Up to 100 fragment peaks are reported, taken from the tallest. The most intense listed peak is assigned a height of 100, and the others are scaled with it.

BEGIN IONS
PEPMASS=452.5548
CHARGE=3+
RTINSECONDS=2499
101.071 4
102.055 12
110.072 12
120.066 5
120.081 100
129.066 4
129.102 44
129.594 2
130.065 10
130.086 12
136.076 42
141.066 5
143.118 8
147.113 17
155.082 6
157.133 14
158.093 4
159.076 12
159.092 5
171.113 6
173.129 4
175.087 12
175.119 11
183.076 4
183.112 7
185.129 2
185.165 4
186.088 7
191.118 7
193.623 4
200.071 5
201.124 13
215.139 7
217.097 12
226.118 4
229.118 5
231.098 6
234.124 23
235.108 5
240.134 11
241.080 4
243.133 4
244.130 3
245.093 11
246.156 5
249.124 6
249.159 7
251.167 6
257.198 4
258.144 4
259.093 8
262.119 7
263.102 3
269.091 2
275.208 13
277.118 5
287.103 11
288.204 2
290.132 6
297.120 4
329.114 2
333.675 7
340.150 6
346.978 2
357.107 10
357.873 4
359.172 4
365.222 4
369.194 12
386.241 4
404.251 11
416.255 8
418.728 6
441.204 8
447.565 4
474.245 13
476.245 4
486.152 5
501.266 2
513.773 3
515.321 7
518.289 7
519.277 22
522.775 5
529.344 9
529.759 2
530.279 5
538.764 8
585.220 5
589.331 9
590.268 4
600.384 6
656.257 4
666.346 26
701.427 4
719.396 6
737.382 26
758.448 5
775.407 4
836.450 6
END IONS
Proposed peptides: {"NFEEVAFDEKK": "99%"}
Formula: C61H90N14O21 | Mass error: +1.5 ppm | Bond coverage: 8 of 10 | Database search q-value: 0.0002 | Measured neutral mass: 1354.643 Da
What each peak is: 120.081 = imm(F); 129.102 = y1-18; 737.382 = y6; 666.346 = y5; 234.124 = a2; 519.277 = y4; 147.113 = y1; 275.208 = y2; 474.245 = y8-18(2+); 102.055 = imm(E); 130.086 = y1-17; 369.194 = y6(2+); 245.093 = b2-17; 404.251 = y3; 538.764 = y9-18(2+); 262.119 = b2; 333.675 = y5(2+); 418.728 = y7(2+); 836.450 = y7; 386.241 = y3-18; 257.198 = y2-18; 193.623 = y3-18(2+); 129.594 = y2-17(2+); 501.266 = y4-18
Further peaks fit a co-eluting peptide: FGTAIAAVR, charge 2, m/z 453.26; its peaks: 175.119 = y1; 529.344 = y5; 600.384 = y6; 701.427 = y7; 758.448 = y8

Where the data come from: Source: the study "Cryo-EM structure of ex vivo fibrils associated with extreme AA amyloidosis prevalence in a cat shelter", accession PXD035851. The sample analysed here came from Felis catus. Experimental condition: strain: domestic short hair; material: kidney; health: AA amyloidosis with renal failure; setting: animal shelter. Digestion was done with trypsin. MS instrument: Q Exactive | fragmentation: HCD.